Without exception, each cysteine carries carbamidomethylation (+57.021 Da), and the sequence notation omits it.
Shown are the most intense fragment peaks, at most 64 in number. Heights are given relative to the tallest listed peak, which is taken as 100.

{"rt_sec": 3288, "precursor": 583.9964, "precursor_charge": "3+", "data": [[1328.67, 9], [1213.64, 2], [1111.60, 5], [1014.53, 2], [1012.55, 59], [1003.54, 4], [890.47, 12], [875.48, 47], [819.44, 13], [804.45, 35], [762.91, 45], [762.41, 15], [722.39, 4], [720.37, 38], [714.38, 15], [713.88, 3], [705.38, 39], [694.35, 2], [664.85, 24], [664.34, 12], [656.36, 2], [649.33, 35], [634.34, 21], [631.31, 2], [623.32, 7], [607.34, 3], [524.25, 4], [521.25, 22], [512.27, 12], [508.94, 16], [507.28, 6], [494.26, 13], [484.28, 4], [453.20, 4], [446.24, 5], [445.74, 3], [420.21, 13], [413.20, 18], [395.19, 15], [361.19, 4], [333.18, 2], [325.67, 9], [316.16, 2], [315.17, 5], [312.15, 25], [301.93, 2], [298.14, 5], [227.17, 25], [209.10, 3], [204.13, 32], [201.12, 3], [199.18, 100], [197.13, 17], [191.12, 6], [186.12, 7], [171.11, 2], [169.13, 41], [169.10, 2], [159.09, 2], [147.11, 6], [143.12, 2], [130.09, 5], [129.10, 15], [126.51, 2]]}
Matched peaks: 147.11 is y_1 | 204.13 is y_2 | 333.18 is y_3 | 420.21 is y_4 | 521.25 is y_5 | 634.34 is y_6 | 705.38 is y_7 | 804.45 is y_8 | 875.48 is y_9 | 1012.55 is y_10 | 1111.60 is y_11 | 664.34 is y_13 2+ | 713.88 is y_14 2+ | 762.41 is y_15 2+ | 227.17 is b_2 | 129.10 is y_1-H2O | 130.09 is y_1-NH3 | 186.12 is y_2-H2O | 315.17 is y_3-H2O | 199.18 is a_2 | 143.12 is internal AV-CO | 169.13 is internal PV-CO | 171.11 is internal AV | 197.13 is internal PV | 201.12 is internal TV | 209.10 is internal HA | 312.15 is internal PVD | 413.20 is internal PVDT | 512.27 is internal PVDTV | 649.33 is internal PVDTVH
Peptide: LLPVDTVHAVALTSEGK
Conf.: 99%
PTMs: none; Precursor error: +0.1 ppm; Cleavages seen: 14 of 16; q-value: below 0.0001; Protein: NAD(P)-binding protein (SMACR_03815, A0A8S8ZHM1); Organism: Sordaria macrospora; Measured neutral mass: 1748.967 Da; Stretches of unproven order: D5-T6

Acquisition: Sample from Sordaria macrospora. Sample details: strain: R19027 (wild type); genotype: wild type; genome: PRJNA391581; material: mycelium; time: 7 days; medium: BMM liquid medium; method: trypsin digestion, pH 8. Proteolysis was carried out with trypsin.